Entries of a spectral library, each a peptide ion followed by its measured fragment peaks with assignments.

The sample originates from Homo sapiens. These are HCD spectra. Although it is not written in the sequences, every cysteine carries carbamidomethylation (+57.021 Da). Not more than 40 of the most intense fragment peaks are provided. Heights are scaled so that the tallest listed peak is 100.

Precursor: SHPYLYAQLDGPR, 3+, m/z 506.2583
(960.464, 3.6) b8+
(832.406, 5.2) b7+
(770.363, 2.3)
(761.364, 17.1) b6+
(756.404, 5.6) y7+
(743.354, 5.1) b6-H2O+
(733.367, 3.3) a6+
(721.366, 5.2)
(685.366, 10.5) y6+
(668.340, 11.7) y6-NH3+
(598.301, 24.4) b5+
(580.292, 3.9) b5-H2O+
(570.306, 4.6) a5+
(557.307, 26.3) y5+
(537.273, 3.4) b9++
(509.278, 2.5)
(485.216, 9.1) b4+
(457.221, 2.8) a4+
(444.222, 25.9) y4+
(427.195, 3.9) y4-NH3+
(426.211, 3.0) y4-H2O+
(416.704, 2.4) b7++
(374.209, 11.1) PYL internal
(334.181, 5.1) y6-H2O++
(329.195, 100.0) y3+
(312.167, 5.0) y3-NH3+
(272.173, 3.0) y2+
(261.124, 12.6) PY internal
(255.147, 3.3) y2-NH3+
(233.129, 8.3) PY-CO internal
(225.099, 17.6) b2+
(208.073, 2.6)
(207.114, 3.7)
(200.104, 5.3) AQ internal
(197.130, 4.8)
(196.146, 3.9)
(175.120, 11.6) y1+
(136.076, 37.5) immonium Y
(119.050, 3.2)
(110.072, 4.0) immonium H
Confidence in the match: 0.99

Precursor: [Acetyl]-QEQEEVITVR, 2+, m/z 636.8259
(1173.677, 17.3)
(1102.574, 25.6) y9+
(988.584, 31.9)
(987.584, 12.1)
(973.534, 19.7) y8+
(956.516, 13.0)
(875.499, 40.4)
(874.497, 12.9)
(845.474, 53.3) y7+
(746.458, 32.4)
(745.457, 21.1)
(716.430, 57.0) y6+
(618.344, 17.2)
(587.393, 52.1) y5+
(557.221, 19.3) b4+
(550.320, 14.0)
(545.341, 14.1)
(516.198, 7.2) EQEE internal
(498.182, 11.2)
(488.319, 96.9) y4+
(478.264, 14.6) y8-H2O++
(387.150, 12.3) EQE internal
(375.235, 100.0) y3+
(369.141, 15.8) EQE-H2O internal
(352.113, 14.5)
(303.214, 38.7)
(288.040, 20.9)
(283.140, 58.0)
(274.187, 16.5) y2+
(259.092, 16.5) EE internal
(258.108, 26.4) EQ internal
(255.019, 33.7)
(241.082, 38.0) EE-H2O internal
(240.098, 48.0) EQ-H2O internal
(213.992, 7.3)
(175.119, 92.4) y1+
(171.076, 79.2) b1+
(155.082, 12.6)
(143.082, 23.9) a1+
(129.066, 25.7)
Confidence in the match: 0.99